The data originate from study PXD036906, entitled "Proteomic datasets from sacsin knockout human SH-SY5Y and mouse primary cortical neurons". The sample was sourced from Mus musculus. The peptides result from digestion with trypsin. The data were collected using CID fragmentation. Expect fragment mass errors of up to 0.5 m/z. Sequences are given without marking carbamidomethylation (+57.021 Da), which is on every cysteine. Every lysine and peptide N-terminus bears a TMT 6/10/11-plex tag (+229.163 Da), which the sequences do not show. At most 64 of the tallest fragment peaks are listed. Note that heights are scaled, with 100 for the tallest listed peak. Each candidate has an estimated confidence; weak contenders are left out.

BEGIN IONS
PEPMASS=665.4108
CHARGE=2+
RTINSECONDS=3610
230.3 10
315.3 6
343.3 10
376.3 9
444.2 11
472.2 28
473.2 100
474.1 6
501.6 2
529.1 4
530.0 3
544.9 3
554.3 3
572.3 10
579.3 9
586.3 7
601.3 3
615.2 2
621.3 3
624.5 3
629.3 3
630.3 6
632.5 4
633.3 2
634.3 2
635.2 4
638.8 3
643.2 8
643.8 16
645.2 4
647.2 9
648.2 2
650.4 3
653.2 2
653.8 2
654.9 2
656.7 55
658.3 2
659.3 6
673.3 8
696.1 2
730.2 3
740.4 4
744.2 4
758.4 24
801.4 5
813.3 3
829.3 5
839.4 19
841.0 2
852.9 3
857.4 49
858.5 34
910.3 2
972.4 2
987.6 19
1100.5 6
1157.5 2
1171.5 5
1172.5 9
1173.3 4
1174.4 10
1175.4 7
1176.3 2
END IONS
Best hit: LEGGATVPK
Confidence in the match: almost certain
Backbone bonds with an ion: 8 of 8; Source protein: F-actin-uncapping protein LRRC16A (Carmil1, Q6EDY6); Protein positions: 1207-1215; Taxon: Mus musculus; Neutral mass: 1328.807 Da
Assignments: {"315.3": "a1", "343.3": "b1", "376.3": "y1", "444.2": "a2", "472.2": "b2", "473.2": "y2", "474.1": "y2 13C", "529.1": "b3", "554.3": "y3-H2O", "572.3": "y3", "586.3": "b4", "656.7": "precursor-H2O²⁺", "673.3": "y4", "740.4": "b6-H2O", "758.4": "b6", "801.4": "y6", "839.4": "b7-H2O", "857.4": "b7", "858.5": "y7", "987.6": "y8"}